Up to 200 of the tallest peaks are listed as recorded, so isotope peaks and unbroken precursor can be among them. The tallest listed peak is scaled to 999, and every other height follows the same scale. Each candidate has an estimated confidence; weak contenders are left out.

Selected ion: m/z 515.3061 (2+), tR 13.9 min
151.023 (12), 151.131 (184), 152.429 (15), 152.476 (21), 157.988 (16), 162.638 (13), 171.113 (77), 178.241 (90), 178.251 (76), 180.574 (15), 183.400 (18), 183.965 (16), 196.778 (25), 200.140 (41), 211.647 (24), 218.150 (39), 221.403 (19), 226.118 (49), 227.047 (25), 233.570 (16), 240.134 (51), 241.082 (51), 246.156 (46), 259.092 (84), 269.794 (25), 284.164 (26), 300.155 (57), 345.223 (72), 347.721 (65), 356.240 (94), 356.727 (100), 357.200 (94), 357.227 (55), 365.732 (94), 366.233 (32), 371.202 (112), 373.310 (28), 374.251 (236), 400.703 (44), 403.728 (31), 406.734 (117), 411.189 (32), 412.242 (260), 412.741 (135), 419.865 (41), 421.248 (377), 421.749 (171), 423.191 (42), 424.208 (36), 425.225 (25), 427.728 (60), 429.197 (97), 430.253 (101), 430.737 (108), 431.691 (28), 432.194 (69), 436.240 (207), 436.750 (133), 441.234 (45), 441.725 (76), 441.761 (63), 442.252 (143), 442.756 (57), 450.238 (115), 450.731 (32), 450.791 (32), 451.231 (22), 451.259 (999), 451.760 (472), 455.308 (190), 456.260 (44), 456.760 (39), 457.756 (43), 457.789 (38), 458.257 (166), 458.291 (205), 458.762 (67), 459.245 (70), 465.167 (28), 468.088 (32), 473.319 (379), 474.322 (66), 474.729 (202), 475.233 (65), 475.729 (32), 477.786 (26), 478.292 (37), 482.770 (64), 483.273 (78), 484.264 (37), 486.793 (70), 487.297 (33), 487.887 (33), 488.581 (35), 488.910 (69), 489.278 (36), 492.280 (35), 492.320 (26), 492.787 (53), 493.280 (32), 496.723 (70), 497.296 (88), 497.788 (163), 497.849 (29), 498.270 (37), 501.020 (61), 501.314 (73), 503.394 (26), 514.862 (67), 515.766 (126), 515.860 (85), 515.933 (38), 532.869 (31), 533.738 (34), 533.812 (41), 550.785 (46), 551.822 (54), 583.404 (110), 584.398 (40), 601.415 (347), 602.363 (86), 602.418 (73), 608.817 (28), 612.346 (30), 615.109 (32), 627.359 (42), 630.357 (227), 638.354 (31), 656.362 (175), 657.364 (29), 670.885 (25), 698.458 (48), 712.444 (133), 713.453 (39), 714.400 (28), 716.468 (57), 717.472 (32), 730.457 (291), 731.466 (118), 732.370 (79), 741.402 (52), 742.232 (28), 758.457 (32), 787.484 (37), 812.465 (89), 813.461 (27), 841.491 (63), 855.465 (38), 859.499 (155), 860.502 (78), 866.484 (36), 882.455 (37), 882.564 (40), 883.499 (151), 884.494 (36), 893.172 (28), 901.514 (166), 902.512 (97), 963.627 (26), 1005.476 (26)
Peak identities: y2 +AK 218.150 | y3 +R 374.251 | y4 +V 473.319 | y5 +K 601.415 | y6 +E 730.457 | y6^2 365.732 | y7 +E 859.499 | y7^2 430.253 | y8^2 +L 486.793 | b2 +GL 171.113 | b3 +E 300.155 | b4 +E 429.197 | b6 +KV 656.362 | b7 +R 812.465 | b7^2 406.734 | b8 +A 883.499 | b8^2 442.252 | y2-H2O 200.140 | y3-H2O 356.240 | y4-H2O 455.308 | y6-H2O 712.444 | y6-H2O^2 356.727 | y7-H2O 841.491 | y7-H2O^2 421.248 | y8-H2O^2 477.786 | b4-H2O 411.189 | b6-H2O 638.354 | y6-H2O^2 M+1 357.227 | y6^2 M+1 366.233 | y7-H2O^2 M+1 421.749 | b8^2 M+1 442.756 | y4 M+1 474.322 | y8^2 M+1 487.297 | y5 M+1 602.418 | b6 M+1 657.364 | y6-H2O M+1 713.453 | y6 M+1 731.466 | b7 M+1 813.461 | y7 M+1 860.502
Plausible peptides:
* GLEEKVRAK (confidence 99%)
Modifications: none; Elemental formula: C44H80N14O14; Matched intensity: 34%; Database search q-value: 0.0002; Source protein: Nuclear autoantigenic sperm protein (NASP, P49321); Species: Homo sapiens; Precursor neutral mass: 1028.598 Da; Order taken from the database: none

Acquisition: The sample is from Homo sapiens. The spectra come from peptides that were not subjected to protease digestion. Method used for fragmentation: CID.